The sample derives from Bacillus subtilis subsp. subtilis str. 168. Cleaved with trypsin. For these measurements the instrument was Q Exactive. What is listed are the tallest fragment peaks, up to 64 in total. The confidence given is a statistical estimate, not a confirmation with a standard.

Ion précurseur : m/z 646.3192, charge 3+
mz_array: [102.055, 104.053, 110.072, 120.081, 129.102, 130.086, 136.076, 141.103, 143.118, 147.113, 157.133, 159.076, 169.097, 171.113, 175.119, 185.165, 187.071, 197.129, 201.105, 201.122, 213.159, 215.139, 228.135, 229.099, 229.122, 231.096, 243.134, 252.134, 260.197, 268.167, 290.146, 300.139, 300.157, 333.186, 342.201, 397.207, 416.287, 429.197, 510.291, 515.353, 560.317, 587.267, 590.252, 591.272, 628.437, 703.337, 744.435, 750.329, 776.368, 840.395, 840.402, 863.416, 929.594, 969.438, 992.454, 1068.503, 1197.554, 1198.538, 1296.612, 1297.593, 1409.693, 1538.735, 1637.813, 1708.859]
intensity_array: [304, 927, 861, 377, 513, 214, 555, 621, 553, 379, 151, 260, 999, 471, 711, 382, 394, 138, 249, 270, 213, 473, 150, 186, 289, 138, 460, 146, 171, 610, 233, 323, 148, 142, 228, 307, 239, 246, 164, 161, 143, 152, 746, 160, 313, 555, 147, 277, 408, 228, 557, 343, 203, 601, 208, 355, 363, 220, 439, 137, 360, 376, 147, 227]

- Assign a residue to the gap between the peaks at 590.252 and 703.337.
  The step is 113.085; leucine or isoleucine (L/I) has residue mass 113.084 and matches it.

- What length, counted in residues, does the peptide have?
  It has 17 residues.

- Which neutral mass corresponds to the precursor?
  1935.936 Da, found by subtracting 1.00728 from the m/z and multiplying the difference by 3.

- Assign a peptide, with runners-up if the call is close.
  MPAVELVEVEHLGNEDR (99%)

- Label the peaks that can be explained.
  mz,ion
104.053,imm(M)
110.072,imm(H)
590.252,y5
175.119,y1
268.167,PAV internal
969.438,y8
703.337,y6
1296.612,y11
1538.735,y13
1197.554,y10
1409.693,y12
1068.503,y9
300.139,b3
397.207,PAVE internal
102.055,imm(E)
201.105,a2
290.146,y2
342.201,VEL internal
840.395,y7
1708.859,y15
229.099,b2
510.291,PAVEL internal
300.157,AVE internal
1637.813,y14

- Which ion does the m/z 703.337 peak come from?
  The m/z 703.337 peak is y6, meaning the last 6 residues (LGNEDR), charge 1+.